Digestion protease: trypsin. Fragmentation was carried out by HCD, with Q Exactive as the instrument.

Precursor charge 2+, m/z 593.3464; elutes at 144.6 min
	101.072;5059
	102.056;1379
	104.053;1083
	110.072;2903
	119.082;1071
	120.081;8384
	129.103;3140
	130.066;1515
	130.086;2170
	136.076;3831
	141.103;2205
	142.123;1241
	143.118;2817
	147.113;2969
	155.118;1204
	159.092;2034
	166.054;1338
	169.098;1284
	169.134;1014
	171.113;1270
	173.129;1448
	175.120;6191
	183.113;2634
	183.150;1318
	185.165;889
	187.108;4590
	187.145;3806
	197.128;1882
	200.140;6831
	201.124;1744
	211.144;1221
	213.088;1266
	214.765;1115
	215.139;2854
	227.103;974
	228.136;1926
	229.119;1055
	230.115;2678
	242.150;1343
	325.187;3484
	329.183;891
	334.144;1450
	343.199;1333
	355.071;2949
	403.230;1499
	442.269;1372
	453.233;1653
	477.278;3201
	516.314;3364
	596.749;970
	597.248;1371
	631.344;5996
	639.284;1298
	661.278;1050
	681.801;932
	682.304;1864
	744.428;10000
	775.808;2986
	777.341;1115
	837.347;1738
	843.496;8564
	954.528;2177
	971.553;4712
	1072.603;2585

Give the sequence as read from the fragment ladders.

Precursor record: m/z 593.3464 | charge 2+ | neutral mass 1184.678 Da.

Beginning at water plus a proton (19.018), read the y ions from the C-terminus:
y1 175.120: +156.102 = R
y3 403.230: +228.110 = a gap that may be D + L/I, or E + V, or M + P (this step gives no order)
y4 516.314: +113.084 = L/I
y5 631.344: +115.030 = D
y6 744.428: +113.084 = L/I
y7 843.496: +99.068 = V
y8 971.553: +128.057 = Q
y9 1072.603: +101.050 = T
Last y ion to MH+: 113.08 = L/I

b series read N-terminus first; origin at a proton (1.007):
b2 215.139: +214.132 = a gap that may be L/I + T (this step gives no order)
b3 343.199: +128.060 = Q
b4 442.269: +99.070 = V

That gives LTQVLDL(228.110 Da)R; these steps do not settle the rest. L is written for L/I.

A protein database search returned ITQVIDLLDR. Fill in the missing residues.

228.110 = LD (calculated 228.111)
Calculated mass 1184.676 Da; observed 1184.678 Da.

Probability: 99%
Ion assignments:
mz,ion
101.07,immonium Q
175.12,y1
187.15,a2
197.13,b2-H2O
215.14,b2
325.19,b3-H2O
329.18,int. TQV
343.20,b3
403.23,y3
442.27,b4
477.28,y8-H2O(2+)
516.31,y4
631.34,y5
744.43,y6
843.50,y7
954.53,y8-NH3
971.55,y8
1072.60,y9